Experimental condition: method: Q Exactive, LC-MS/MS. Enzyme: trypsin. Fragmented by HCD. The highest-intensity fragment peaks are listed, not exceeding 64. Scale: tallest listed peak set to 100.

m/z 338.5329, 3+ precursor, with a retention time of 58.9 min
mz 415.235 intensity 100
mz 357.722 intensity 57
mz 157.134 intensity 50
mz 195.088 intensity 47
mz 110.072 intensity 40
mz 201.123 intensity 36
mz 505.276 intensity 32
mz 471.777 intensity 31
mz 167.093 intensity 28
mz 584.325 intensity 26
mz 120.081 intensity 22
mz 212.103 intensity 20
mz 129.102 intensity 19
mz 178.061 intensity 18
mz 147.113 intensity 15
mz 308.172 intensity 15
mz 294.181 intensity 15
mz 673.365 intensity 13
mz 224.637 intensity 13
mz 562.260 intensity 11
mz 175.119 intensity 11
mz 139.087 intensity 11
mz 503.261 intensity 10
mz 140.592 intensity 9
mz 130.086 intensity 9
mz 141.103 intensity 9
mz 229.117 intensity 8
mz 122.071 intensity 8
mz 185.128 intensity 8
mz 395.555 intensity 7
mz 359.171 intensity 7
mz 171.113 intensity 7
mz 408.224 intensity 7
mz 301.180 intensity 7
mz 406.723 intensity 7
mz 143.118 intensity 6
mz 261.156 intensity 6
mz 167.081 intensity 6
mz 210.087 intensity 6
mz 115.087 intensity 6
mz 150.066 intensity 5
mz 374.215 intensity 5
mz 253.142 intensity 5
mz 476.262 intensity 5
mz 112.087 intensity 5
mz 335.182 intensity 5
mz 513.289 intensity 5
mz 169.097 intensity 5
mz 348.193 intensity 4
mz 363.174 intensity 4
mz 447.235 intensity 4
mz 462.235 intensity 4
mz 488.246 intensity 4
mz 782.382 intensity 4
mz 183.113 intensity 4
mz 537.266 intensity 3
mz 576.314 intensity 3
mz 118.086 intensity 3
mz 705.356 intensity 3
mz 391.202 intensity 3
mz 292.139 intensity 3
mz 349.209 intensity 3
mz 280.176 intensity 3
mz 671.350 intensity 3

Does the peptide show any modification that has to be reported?
No, none to report.

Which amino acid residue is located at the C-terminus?
That is arginine (R).

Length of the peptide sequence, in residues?
9 residues long.

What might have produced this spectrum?
ALDIARQAR
Conf.: firm

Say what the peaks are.
* 175.119 = y1
* 374.215 = y3
* 301.180 = y5^2
* 357.722 = y6^2
* 415.235 = y7^2
* 471.777 = y8^2
* 185.128 = b2
* 513.289 = y4-17
* 584.325 = y5-17
* 349.209 = y6-17^2
* 406.723 = y7-17^2
* 157.134 = a2
* 112.087 = immonium R-17

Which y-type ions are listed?
y1, y3, y5, y6, y7 and y8.